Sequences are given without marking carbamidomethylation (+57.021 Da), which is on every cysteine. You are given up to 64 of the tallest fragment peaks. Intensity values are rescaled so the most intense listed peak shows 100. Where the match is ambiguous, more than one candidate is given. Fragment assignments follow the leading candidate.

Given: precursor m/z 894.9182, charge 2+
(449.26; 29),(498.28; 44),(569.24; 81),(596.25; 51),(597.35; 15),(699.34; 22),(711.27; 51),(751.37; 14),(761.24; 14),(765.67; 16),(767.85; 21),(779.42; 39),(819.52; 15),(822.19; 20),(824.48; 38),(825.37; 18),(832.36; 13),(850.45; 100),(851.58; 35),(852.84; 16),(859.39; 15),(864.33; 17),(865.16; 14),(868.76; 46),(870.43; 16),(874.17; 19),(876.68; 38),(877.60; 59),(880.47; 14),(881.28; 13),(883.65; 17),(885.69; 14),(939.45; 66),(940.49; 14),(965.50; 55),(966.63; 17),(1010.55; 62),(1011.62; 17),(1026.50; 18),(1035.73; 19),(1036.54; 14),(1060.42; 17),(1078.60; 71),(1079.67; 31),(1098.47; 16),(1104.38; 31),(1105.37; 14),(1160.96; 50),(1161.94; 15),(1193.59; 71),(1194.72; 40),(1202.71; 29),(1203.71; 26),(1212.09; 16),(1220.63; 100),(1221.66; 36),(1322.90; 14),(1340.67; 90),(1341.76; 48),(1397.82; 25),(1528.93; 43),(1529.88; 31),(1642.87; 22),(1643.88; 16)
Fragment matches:
449.26: y_4+
596.25: y_5+
711.27: y_6+
824.48: y_7+
939.45: y_8+
1010.55: y_9+
1220.63: y_11+
498.28: b_4+
569.24: b_5+
779.42: b_7+
850.45: b_8+
965.50: b_9+
1078.60: b_10+
1193.59: b_11+
1340.67: b_12+
1397.82: b_13+
1642.87: b_15+
832.36: b_8-H2O+
751.37: a_7+
597.35: y_5+ isotope
825.37: y_7+ isotope
851.58: b_8+ isotope
940.49: y_8+ isotope
966.63: b_9+ isotope
1011.62: y_9+ isotope
1079.67: b_10+ isotope
1194.72: b_11+ isotope
1221.66: y_11+ isotope
1341.76: b_12+ isotope
1643.88: b_15+ isotope
Candidate: [+26.0157]-LWGDAPLADLDFGMNQ, probable
Modified residues: an acetaldehyde adduct on the N-terminus | Error: +1.7 ppm | Intensity explained: 63% | Bond coverage: 10 of 15 | Source protein: Ribosomal silencing factor RsfS (rsfS, P54457) | Precursor neutral mass: 1787.822 Da | Order taken from the database: L1-D4, P6-L7, M14-N15

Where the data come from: Organism: Bacillus subtilis subsp. subtilis str. 168. Recorded for this sample: strain: 168 trp+; material: cells (intracellular proteins); extract: Lys-C digest; method: LTQ Orbitrap Elite, CID. Fragmentation mode: CID. Fragment masses are of low resolution, good to about 0.5 m/z.